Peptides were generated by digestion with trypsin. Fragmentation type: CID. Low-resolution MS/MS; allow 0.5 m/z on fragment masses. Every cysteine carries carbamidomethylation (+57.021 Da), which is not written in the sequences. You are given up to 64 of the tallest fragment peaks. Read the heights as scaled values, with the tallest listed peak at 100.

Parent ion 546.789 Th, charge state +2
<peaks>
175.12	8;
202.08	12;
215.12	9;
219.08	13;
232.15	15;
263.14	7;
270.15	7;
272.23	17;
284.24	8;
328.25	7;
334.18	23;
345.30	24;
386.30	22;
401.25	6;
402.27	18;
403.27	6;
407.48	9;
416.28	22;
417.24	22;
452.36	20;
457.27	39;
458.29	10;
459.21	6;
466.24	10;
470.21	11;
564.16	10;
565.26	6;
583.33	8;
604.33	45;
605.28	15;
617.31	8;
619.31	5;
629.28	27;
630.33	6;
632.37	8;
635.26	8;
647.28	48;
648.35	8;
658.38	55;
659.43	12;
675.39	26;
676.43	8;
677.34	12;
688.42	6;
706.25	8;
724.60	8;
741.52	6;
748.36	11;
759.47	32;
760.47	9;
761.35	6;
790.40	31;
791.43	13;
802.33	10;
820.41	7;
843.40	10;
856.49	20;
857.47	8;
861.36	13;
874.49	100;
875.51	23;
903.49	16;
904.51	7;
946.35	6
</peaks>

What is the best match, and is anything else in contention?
{"AM[Oxidation]DTLVTLGR": 0.99}

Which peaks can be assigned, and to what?
175.12 (y1), 232.15 (y2), 345.30 (y3), 658.38 (y6), 759.47 (y7), 874.49 (y8), 219.08 (b2), 334.18 (b3), 647.28 (b6), 748.36 (b7), 861.36 (b8), 215.12 (y2-NH3), 328.25 (y3-NH3), 741.52 (y7-H2O), 856.49 (y8-H2O), 417.24 (b4-H2O), 629.28 (b6-H2O), 843.40 (b8-H2O), 619.31 (a6), 648.35 (b6 13C), 659.43 (y6 13C), 760.47 (y7 13C), 875.51 (y8 13C)

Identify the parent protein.
Isoleucine--tRNA ligase (ileS, Q6MKX0, Bdellovibrio bacteriovorus), residues 814 to 823.